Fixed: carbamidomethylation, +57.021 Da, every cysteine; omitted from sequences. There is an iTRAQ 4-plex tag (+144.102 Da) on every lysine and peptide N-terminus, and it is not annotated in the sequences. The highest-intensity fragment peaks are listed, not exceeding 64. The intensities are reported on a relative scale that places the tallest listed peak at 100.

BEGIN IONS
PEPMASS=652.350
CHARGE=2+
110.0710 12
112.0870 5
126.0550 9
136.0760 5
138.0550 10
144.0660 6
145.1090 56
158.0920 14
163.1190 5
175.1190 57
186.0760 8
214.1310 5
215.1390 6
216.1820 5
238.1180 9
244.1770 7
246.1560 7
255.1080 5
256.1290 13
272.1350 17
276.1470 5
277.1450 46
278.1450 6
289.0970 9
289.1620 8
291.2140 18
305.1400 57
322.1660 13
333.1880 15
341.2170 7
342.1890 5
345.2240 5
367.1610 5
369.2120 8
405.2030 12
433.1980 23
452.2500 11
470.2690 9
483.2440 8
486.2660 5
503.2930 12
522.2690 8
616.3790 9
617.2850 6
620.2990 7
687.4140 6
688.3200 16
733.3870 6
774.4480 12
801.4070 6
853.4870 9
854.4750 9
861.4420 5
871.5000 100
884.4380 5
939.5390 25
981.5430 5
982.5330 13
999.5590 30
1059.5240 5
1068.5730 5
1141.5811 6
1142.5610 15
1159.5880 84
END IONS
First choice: CQPSAITLNR 99%
Elemental formula: C51[13C]3H94N17[15N]O17S | Monoisotopic mass: 1302.6836 Da | Backbone bonds with an ion: 8 of 9 | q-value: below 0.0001 | Source protein: Nuclear protein localization protein 4 homolog (Nploc4, P60670) | Location: 208-217 | Species: Mus musculus | Precursor neutral mass: 1302.685 Da | Order taken from the database: T7-L8
Assignments:
ion	m/z
y1 +R	175.1190
y2 +N	289.1620
y4 +TL	503.2930
y5 +I	616.3790
y6 +A	687.4140
y7 +S	774.4480
y8 +P	871.5000
y9 +Q	999.5590
b1 +C	305.1400
b2 +Q	433.1980
b4 +PS	617.2850
b5 +A	688.3200
b6 +I	801.4070
y1-NH3	158.0920
y2-NH3	272.1350
y4-NH3	486.2660
y8-H2O	853.4870
y8-NH3	854.4750
y9-H2O	981.5430
y9-NH3	982.5330
b7-H2O	884.4380
a1	277.1450
a2	405.2030
IT internal	215.1390
PSA-H2O internal	238.1180
PSA internal	256.1290
PSAI internal	369.2120
R-NH3 immonium	112.0870
intact tag	145.1090

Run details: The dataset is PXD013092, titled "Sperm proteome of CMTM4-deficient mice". The sample analysed here came from Mus musculus. Experimental condition: material: sperm; itraq mix: Cmtm4 knockout and wild type. Proteins were cut into peptides with trypsin. Mass spectrometer used: Q Exactive.